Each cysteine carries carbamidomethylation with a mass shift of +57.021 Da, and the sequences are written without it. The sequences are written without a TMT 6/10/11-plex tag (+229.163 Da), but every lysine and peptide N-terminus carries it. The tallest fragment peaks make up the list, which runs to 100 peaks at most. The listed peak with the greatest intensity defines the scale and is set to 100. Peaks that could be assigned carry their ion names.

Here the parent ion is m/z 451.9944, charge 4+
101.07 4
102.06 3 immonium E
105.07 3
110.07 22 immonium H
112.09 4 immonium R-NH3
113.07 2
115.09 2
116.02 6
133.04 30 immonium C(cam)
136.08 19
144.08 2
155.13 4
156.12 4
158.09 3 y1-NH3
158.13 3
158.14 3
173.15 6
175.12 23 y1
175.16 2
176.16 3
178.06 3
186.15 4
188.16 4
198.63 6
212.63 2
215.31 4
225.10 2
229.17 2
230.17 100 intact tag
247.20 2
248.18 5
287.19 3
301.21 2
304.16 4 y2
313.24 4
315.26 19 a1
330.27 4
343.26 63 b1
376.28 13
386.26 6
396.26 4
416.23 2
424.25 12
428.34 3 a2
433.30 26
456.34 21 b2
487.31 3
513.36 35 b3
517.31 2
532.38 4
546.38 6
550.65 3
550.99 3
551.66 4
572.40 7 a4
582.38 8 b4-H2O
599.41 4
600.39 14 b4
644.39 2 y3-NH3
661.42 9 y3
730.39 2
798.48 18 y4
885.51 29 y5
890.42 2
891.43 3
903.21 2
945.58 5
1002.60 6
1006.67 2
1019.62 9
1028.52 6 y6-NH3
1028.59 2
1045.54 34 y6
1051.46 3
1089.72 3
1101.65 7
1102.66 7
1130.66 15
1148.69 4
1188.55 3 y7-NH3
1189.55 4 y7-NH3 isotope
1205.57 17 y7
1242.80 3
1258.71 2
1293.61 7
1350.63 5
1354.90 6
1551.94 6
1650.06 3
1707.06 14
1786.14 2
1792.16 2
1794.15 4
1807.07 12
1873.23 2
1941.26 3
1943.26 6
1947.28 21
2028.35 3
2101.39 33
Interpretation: LLGSCCSHKER
Probability: 99%
Mods: only the fixed ones | Mass error: -0.3 ppm | Backbone bonds with an ion: 10 of 10 | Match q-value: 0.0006 | Observed mass: 1803.948 Da

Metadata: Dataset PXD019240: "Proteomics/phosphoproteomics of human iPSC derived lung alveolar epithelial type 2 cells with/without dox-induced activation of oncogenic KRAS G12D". Biological source: Homo sapiens. The sample: strain: iPSC line with NKX2-1 GFP and SFTPC tdTomato reporters; material: iPSC-derived alveolar epithelial type 2 cells; genotype: doxycycline-inducible KRAS G12D in AAVS1; extract: whole proteome; tmt mix: doxycycline vs vehicle. The proteins had been digested by trypsin. Data acquired on Q Exactive HF-X. Processing: isotope clusters collapsed and converted to charge 1; other peaks left as measured.